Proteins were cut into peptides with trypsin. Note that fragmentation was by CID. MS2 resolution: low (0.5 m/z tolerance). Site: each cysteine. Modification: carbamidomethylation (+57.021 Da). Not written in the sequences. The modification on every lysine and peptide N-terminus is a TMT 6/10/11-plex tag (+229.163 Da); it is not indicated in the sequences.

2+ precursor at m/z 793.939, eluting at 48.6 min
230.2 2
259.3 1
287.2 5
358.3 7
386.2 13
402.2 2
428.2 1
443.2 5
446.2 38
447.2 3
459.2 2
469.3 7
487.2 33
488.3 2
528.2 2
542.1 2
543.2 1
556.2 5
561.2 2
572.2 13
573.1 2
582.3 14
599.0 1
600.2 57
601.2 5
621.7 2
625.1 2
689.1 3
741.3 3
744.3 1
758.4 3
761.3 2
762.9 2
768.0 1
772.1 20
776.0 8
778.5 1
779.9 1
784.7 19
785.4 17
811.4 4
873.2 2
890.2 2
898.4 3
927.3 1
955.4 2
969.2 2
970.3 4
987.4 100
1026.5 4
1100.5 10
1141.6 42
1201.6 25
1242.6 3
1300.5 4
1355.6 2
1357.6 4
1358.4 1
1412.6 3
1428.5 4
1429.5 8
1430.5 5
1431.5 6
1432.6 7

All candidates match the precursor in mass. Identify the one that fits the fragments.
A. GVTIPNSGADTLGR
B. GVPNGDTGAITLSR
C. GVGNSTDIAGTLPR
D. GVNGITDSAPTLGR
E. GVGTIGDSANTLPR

A (GVTIPNSGADTLGR). Series b and y, matched ions: 21 for A, 7 for B, 9 for C, 12 for D and 12 for E.

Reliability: 0.99
Identified fragments: b1+ (287.2), a2+ (358.3), b2+ (386.2), y4+ (446.2), y4+ iso1 (447.2), a3+ (459.2), b3-H2O+ (469.3), b3+ (487.2), b3+ iso1 (488.3), y5+ (561.2), b4-H2O+ (582.3), b4+ (600.2), y8-H2O+ (758.4), precursor-H2O++ (784.7), b6+ (811.4), b7+ (898.4), y10+ (987.4), b9+ (1026.5), y11+ (1100.5), b10+ (1141.6), y12+ (1201.6), b11+ (1242.6), b13+ (1412.6)